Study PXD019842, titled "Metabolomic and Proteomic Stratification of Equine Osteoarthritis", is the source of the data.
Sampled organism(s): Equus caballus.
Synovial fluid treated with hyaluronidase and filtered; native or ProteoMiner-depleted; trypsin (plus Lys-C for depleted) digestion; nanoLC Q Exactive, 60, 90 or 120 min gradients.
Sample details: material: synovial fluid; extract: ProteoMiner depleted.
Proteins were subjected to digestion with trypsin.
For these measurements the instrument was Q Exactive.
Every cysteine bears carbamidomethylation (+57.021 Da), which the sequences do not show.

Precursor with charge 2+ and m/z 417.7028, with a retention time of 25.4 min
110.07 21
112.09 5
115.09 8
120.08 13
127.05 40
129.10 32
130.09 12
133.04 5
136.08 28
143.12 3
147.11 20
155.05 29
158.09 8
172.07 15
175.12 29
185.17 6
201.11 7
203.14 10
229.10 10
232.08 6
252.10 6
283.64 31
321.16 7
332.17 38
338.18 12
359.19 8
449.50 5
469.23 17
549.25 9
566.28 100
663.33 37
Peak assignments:
112.09  immonium R-NH3
136.08  immonium Y
155.05  b2-NH3
158.09  y1-NH3
172.07  b2
175.12  y1
201.11  int(PM-CO)
229.10  int(PM)
252.10  b3-NH3
283.64  y4²⁺
321.16  y2-NH3
332.17  y5²⁺
338.18  y2
469.23  y3
549.25  y4-NH3
566.28  y4
663.33  y5
Interpretation: GNPPMYR (confidence 0.99)
Molecular formula: C36H55N11O10S | Calculated monoisotopic mass: 833.3854 Da | Precursor error: +6.8 ppm | Backbone bonds with an ion: 5 of 6 | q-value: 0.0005 | Source protein: Complement C5 (C5, A0A9L0RMF3)